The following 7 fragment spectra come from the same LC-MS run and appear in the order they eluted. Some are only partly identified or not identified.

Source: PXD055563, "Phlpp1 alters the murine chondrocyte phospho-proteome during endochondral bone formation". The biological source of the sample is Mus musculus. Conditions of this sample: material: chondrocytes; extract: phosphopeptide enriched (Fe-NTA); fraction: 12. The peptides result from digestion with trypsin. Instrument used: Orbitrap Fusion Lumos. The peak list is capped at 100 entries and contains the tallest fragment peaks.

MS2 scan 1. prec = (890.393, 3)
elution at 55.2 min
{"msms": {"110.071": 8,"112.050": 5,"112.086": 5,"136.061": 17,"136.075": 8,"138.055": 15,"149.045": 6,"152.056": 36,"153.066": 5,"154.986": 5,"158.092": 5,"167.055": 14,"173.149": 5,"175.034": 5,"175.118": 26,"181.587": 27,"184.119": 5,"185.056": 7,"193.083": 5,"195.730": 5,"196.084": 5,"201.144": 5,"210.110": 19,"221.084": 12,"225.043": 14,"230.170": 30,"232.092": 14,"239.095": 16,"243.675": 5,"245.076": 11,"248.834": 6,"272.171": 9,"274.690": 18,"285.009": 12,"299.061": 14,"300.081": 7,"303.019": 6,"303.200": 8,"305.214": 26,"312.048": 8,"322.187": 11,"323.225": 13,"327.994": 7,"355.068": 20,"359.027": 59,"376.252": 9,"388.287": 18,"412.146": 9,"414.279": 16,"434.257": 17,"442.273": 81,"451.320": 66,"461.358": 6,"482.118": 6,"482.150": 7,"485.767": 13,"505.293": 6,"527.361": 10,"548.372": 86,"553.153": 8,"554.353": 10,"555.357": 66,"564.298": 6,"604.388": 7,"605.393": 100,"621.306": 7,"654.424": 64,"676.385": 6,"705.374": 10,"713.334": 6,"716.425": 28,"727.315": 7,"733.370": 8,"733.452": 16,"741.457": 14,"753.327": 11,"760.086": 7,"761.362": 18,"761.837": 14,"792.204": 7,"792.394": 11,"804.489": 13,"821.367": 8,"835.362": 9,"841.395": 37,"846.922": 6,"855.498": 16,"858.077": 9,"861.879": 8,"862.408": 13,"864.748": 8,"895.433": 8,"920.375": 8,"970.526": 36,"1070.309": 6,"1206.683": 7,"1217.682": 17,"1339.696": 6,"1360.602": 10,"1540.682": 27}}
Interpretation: (+304.21)-HIVSNDSS(+79.97)DS(+79.97)DDEAQGPK(+304.21), weak; or (+304.21)-HIVSNDS(+79.97)SDS(+79.97)DDEAQGPK(+304.21), very weak
Positional isomers that this scan does not fully resolve.
Taxon: Mus musculus
Marked peaks, assuming the first: y1 = 451.320 | y2 = 548.372 | y2²⁺ = 274.690 | y3 = 605.393 | y3²⁺ = 303.200 | y4 = 733.452 | y5 = 804.489 | b1 = 442.273 | b2 = 555.357 | b3 = 654.424 | b4 = 741.457 | b5 = 855.498 | b6 = 970.526 | b6²⁺ = 485.767 | y4-NH3 = 716.425 | b9-H3PO4²⁺ = 621.306 | a1 = 414.279 | a2 = 527.361 | DE internal = 245.076 | immonium H = 110.071 | tag ion = 305.214

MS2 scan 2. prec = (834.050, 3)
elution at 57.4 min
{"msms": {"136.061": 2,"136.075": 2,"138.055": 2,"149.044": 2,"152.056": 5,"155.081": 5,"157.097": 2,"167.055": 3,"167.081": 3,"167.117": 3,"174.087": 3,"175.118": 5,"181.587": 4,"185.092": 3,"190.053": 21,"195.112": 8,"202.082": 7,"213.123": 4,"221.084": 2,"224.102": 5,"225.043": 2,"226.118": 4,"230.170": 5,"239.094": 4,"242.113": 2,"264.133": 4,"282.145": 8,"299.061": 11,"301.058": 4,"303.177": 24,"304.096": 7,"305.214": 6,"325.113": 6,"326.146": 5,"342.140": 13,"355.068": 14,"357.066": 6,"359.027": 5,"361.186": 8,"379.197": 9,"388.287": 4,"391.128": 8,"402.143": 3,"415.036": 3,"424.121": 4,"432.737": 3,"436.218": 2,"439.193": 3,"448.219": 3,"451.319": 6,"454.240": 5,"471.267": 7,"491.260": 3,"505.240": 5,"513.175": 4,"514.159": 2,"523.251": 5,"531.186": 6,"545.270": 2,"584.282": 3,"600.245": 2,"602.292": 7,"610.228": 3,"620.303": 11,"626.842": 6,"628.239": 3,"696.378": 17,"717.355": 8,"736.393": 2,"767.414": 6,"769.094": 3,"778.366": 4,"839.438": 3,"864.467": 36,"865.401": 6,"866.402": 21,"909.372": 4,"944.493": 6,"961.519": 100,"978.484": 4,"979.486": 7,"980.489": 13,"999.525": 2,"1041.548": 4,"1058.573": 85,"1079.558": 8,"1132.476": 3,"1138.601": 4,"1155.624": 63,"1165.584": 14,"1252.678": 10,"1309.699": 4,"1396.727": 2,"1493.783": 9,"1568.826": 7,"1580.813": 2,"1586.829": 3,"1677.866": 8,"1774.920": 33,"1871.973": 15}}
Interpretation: (+42.01)-M(+15.99)NSGT(+79.97)PPPSPSGPPPPPAPQPQAR, very strong
Intensity explained: 64%; Taxon: Mus musculus
Marked peaks: y1 = 175.118 | y4 = 471.267 | y6 = 696.378 | y7 = 767.414 | y8 = 864.467 | y8²⁺ = 432.737 | y9 = 961.519 | y10 = 1058.573 | y11 = 1155.624 | y12 = 1252.678 | y12²⁺ = 626.842 | y13 = 1309.699 | y14 = 1396.727 | y15 = 1493.783 | y16 = 1580.813 | y17 = 1677.866 | y17²⁺ = 839.438 | y18 = 1774.920 | y19 = 1871.973 | b1 = 190.053 | b2 = 304.096 | b3 = 391.128 | y4-NH3 = 454.240 | y9-NH3 = 944.493 | y10-NH3 = 1041.548 | y11-NH3 = 1138.601 | b5-H3PO4 = 531.186 | b6-H3PO4 = 628.239 | b9-H3PO4 = 909.372 | GP internal = 155.081 | PS-CO internal = 157.097 | PS-H2O internal = 167.081 | PP-CO internal = 167.117 | NS-CO internal = 174.087 | PS internal = 185.092 | PP internal = 195.112 | NS internal = 202.082 | PSG-H2O internal = 224.102 | PQ internal = 226.118 | PSG internal = 242.113 | PPS-H2O internal = 264.133 | PPS internal = 282.145 | PPPS internal = 379.197 | PSGPP internal = 436.218 | PPAPQ internal = 491.260 | PPSPSG internal = 523.251

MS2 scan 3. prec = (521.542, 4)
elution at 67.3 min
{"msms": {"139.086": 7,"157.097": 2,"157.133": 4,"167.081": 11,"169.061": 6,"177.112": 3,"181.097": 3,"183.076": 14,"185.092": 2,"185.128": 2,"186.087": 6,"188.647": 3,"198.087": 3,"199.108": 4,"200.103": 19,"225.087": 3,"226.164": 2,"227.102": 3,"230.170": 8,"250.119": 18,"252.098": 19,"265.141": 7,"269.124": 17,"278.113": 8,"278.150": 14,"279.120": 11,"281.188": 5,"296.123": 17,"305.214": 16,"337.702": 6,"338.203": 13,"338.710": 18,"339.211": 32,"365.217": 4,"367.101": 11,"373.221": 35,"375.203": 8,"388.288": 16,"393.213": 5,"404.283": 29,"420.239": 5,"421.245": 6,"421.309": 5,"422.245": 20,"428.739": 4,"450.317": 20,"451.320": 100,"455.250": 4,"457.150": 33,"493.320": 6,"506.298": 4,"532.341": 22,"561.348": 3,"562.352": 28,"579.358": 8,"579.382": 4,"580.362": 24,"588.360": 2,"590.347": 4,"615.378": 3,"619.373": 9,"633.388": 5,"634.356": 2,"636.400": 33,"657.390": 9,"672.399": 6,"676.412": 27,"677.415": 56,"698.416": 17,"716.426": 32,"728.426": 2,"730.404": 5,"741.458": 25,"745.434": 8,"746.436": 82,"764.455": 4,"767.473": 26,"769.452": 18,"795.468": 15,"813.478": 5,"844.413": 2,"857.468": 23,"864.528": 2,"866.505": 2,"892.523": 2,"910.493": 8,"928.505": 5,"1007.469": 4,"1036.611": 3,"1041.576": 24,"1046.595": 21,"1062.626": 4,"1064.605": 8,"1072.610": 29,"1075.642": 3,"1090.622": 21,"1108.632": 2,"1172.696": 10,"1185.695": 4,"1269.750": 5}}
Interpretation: (+304.21)-VQTT(+79.97)PPPTIQGQK(+304.21), very strong
Intensity explained: 25%; Taxon: Mus musculus
Marked peaks: y1 = 451.320 | y1²⁺ = 226.164 | y2 = 579.382 | y3 = 636.400 | y4 = 764.455 | y7 = 1075.642 | y8 = 1172.696 | y9 = 1269.750 | b1 = 404.283 | b2 = 532.341 | b3 = 633.388 | y2-NH3 = 562.352 | y3-NH3 = 619.373 | b3-H2O = 615.378 | b4-H3PO4 = 716.426 | b5-H3PO4 = 813.478 | b8-H3PO4 = 1108.632 | PPPT internal = 393.213 | PPPTI internal = 506.298 | PPPTIQ internal = 634.356 | tag ion = 305.214

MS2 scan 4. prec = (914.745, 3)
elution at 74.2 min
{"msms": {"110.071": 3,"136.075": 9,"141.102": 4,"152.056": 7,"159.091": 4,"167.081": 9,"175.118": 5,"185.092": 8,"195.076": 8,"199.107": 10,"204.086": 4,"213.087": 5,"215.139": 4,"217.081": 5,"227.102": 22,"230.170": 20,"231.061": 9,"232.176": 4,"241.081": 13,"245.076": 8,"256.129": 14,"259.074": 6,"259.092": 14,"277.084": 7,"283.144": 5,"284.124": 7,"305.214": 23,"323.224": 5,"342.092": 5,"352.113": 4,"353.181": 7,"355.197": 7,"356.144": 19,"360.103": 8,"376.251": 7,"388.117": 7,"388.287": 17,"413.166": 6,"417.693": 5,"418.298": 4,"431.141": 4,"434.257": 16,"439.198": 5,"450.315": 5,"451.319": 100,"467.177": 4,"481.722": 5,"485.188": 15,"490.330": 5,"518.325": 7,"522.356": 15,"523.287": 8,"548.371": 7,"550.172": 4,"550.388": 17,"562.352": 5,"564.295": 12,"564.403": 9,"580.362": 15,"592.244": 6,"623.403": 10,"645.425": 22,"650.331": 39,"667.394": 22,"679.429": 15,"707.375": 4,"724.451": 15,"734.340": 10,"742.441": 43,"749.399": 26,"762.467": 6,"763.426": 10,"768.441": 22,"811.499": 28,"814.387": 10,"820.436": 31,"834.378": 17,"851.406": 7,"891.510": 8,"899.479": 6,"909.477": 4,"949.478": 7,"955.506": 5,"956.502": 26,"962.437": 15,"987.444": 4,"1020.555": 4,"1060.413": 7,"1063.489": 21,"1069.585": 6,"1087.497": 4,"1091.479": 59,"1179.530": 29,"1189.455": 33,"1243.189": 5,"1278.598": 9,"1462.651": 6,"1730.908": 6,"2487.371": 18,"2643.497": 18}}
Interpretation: (+304.21)-ESES(+79.97)DQEPEEEIGMTSEK(+304.21), strong
Intensity explained: 36%; Taxon: Mus musculus
Marked peaks: y1 = 451.319 | y2 = 580.362 | y3 = 667.394 | y4 = 768.441 | y5 = 899.479 | y6 = 956.502 | y7 = 1069.585 | b1 = 434.257 | b3 = 650.331 | b6 = 1060.413 | b7 = 1189.455 | y2-H2O = 562.352 | b5-H3PO4 = 834.378 | b6-H3PO4 = 962.437 | b7-H3PO4 = 1091.479 | EPE internal = 356.144 | EPEE internal = 485.188 | tag ion = 305.214

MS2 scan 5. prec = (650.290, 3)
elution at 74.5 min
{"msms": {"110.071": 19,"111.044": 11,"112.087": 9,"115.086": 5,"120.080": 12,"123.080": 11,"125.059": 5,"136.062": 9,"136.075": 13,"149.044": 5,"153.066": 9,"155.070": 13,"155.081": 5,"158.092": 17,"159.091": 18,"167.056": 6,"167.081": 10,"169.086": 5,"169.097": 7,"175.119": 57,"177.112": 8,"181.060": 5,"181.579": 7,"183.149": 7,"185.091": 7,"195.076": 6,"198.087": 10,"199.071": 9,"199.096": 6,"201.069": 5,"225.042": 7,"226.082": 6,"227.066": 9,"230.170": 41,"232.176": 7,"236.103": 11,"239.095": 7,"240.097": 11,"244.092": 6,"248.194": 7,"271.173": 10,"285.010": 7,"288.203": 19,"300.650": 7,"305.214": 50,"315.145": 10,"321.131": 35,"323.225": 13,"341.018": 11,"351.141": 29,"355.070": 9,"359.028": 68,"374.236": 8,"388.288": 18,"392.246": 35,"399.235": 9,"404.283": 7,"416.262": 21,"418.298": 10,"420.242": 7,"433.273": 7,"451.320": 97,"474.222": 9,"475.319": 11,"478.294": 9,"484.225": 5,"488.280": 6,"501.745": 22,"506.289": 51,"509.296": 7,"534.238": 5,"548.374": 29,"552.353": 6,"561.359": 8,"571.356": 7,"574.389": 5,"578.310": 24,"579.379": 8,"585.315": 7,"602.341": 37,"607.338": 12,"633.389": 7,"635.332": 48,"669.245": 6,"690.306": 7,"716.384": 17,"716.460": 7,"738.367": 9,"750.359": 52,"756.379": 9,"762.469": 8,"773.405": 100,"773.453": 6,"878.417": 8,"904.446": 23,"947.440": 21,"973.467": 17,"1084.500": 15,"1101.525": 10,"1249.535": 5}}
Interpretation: (+304.21)-SNEDQS(+79.97)MGNWQIR, very strong
Intensity explained: 43%; Taxon: Mus musculus
Marked peaks: y1 = 175.119 | y2 = 288.203 | y3 = 416.262 | y4 = 602.341 | y5 = 716.384 | y6 = 773.405 | y7 = 904.446 | b1 = 392.246 | b2 = 506.289 | b3 = 635.332 | b4 = 750.359 | b5 = 878.417 | y1-NH3 = 158.092 | y3-NH3 = 399.235 | y4-NH3 = 585.315 | y6-NH3 = 756.379 | y8-H3PO4 = 973.467 | y9-H3PO4 = 1101.525 | b2-H2O = 488.280 | b6-H3PO4 = 947.440 | b9-H3PO4 = 1249.535 | a2 = 478.294 | a3 = 607.338 | immonium R-NH3 = 112.087 | immonium W = 159.091 | tag ion = 305.214

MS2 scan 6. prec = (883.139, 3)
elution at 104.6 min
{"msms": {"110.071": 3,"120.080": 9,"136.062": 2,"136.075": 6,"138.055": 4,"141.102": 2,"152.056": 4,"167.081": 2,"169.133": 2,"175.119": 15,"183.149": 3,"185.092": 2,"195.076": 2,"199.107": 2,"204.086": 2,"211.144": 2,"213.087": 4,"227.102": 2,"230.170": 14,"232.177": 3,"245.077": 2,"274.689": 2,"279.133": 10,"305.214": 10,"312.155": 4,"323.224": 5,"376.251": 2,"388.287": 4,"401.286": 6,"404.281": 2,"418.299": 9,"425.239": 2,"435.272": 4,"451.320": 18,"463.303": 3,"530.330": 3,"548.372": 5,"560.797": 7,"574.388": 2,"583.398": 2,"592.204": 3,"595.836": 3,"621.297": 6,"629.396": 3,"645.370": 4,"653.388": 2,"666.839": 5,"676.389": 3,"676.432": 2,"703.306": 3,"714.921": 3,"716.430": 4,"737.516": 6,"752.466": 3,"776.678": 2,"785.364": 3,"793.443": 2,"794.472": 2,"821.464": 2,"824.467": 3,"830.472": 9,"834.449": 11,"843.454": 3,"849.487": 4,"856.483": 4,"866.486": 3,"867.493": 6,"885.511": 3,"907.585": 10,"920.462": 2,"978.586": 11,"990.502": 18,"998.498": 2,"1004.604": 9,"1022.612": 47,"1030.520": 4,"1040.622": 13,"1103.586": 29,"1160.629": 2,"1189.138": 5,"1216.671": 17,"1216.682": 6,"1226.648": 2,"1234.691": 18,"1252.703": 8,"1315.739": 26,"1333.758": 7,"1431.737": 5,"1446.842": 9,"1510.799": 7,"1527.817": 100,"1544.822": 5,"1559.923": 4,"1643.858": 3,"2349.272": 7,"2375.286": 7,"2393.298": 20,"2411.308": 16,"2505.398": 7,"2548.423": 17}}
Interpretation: (+304.21)-K(+304.21)TS(+79.97)DPDVILC(+57.02)NSVELIR, moderate; or (+304.21)-K(+304.21)T(+79.97)SDPDVILC(+57.02)NSVELIR, very weak
Positional isomers that this scan does not fully resolve.
Taxon: Mus musculus
Marked peaks, assuming the first: y1 = 175.119 | y3 = 401.286 | y4 = 530.330 | y5 = 629.396 | y6 = 716.430 | y7 = 830.472 | y8 = 990.502 | y9 = 1103.586 | y10 = 1216.671 | y11 = 1315.739 | y13 = 1527.817 | b1 = 737.516 | b4²⁺ = 560.797 | b6²⁺ = 666.839 | b7 = 1431.737 | b8 = 1544.822 | y13-NH3 = 1510.799 | b3-H3PO4 = 907.585 | b4-H3PO4 = 1022.612 | b6-H3PO4 = 1234.691 | b7-H3PO4 = 1333.758 | b8-H3PO4 = 1446.842 | b9-H3PO4 = 1559.923 | DP-CO internal = 185.092 | DP internal = 213.087 | PDV internal = 312.155 | PDVI internal = 425.239 | tag ion = 305.214

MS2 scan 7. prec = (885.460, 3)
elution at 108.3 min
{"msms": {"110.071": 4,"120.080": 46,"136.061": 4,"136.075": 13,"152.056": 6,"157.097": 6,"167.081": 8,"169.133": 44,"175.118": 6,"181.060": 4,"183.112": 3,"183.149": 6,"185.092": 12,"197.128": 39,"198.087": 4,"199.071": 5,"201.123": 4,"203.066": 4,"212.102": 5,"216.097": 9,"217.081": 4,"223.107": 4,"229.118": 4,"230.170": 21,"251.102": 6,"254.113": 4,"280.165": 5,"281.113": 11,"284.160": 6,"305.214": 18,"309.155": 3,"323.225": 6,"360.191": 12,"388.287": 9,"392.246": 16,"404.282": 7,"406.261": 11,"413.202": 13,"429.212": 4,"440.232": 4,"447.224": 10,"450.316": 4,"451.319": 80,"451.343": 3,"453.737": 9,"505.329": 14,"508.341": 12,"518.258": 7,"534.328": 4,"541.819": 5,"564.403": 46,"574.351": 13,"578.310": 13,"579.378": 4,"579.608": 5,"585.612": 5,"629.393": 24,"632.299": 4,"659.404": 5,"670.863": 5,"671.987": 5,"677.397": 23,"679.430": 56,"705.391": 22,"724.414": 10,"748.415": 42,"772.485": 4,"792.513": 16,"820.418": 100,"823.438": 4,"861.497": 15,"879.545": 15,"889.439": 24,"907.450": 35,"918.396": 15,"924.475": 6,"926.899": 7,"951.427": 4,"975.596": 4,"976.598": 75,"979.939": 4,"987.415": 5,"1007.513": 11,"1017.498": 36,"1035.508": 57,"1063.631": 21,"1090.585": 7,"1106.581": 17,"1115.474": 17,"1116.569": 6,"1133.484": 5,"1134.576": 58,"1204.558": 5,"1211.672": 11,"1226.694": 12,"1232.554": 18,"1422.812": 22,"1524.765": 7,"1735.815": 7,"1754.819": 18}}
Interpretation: (+304.21)-SLS(+79.97)MDSQVPVYSPSIDLK(+304.21), very strong
Intensity explained: 62%; Taxon: Mus musculus
Marked peaks: y1 = 451.319 | y2 = 564.403 | y3 = 679.430 | y4 = 792.513 | y5 = 879.545 | y6 = 976.598 | y7 = 1063.631 | y8 = 1226.694 | y10 = 1422.812 | b1 = 392.246 | b2 = 505.329 | b5 = 918.396 | b7 = 1133.484 | b8 = 1232.554 | b3-H3PO4 = 574.351 | b4-H3PO4 = 705.391 | b5-H3PO4 = 820.418 | b6-H3PO4 = 907.450 | b6-H2O = 987.415 | b7-H3PO4 = 1035.508 | b7-H2O = 1115.474 | b8-H3PO4 = 1134.576 | a8 = 1204.558 | SP-CO internal = 157.097 | SP-H2O internal = 167.081 | VP-CO internal = 169.133 | SI-H2O internal = 183.112 | SP internal = 185.092 | VP internal = 197.128 | SQ-H2O internal = 198.087 | SI internal = 201.123 | DS internal = 203.066 | SQ internal = 216.097 | YS-CO internal = 223.107 | ID internal = 229.118 | YS internal = 251.102 | PVY internal = 360.191 | PSID internal = 413.202 | PVYS internal = 447.224 | immonium Y = 136.075 | tag ion = 305.214